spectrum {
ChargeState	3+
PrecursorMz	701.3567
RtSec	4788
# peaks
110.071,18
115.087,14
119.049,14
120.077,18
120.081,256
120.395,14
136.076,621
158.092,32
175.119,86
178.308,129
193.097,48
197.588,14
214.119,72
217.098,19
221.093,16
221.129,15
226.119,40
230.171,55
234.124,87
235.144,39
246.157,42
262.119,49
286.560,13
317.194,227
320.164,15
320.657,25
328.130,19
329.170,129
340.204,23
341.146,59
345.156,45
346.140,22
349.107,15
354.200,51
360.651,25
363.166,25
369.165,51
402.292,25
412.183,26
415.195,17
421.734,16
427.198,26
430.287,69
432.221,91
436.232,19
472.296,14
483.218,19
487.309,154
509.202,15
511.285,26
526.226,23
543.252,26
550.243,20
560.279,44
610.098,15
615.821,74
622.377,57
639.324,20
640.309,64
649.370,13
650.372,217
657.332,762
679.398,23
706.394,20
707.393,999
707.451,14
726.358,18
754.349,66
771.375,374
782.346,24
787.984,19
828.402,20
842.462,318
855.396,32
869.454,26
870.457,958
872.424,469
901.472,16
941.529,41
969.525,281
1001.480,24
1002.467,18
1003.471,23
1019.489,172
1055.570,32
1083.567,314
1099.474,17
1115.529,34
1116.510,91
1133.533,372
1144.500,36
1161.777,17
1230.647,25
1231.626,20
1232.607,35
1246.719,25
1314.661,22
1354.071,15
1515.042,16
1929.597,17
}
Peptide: [+229.1629]-SLGYGYVNFTNPQDAAR
Conf.: high, 99%
Formula: C91[13C]4H141N24[15N]O29
Calculated mass: 2101.0432 Da
Precursor error: +2.4 ppm
Matched intensity: 88%
Bonds covered: 15 of 16
Protein match: Polyadenylate-binding protein 2 (PAB2, P42731)
Measured neutral mass: 2101.048 Da
Stretches of unproven order: S1-L2
Matched peaks:
175.12,y1+
246.16,y2+
317.19,y3+
432.22,y4+
560.28,y5+
657.33,y6+
329.17,y6++
771.38,y7+
872.42,y8+
1019.49,y9+
1133.53,y10+
1232.61,y11+
430.29,b2+
487.31,b3+
650.37,b4+
707.39,b5+
870.46,b6+
969.53,b7+
1083.57,b8+
1230.65,b9+
158.09,y1-NH3+
415.20,y4-NH3+
543.25,y5-NH3+
639.32,y6-H2O+
640.31,y6-NH3+
320.16,y6-H2O++
320.66,y6-NH3++
754.35,y7-NH3+
855.40,y8-NH3+
1001.48,y9-H2O+
1002.47,y9-NH3+
1115.53,y10-H2O+
1116.51,y10-NH3+
1314.66,b10-NH3+
402.29,a2+
622.38,a4+
679.40,a5+
842.46,a6+
941.53,a7+
1055.57,a8+
193.10,internal GY-CO
214.12,internal VN
221.09,internal GY
226.12,internal PQ
234.12,internal NF-CO
262.12,internal NF
341.15,internal PQD
345.16,internal NFT-H2O
363.17,internal NFT
412.18,internal PQDA
483.22,internal PQDAA
120.08,imm. F
136.08,imm. Y
230.17,tag ion
1003.47,y9-NH3+ M+1

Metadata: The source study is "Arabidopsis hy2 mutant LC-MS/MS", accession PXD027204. Organism: Arabidopsis thaliana. The sample: strain: Col-4; material: seedlings; genotype: wild type; medium: half-strength Murashige and Skoog, 1% sucrose, agar; fraction: 5. Proteins were digested with trypsin. Instrument: Orbitrap Fusion Lumos; fragmentation: HCD.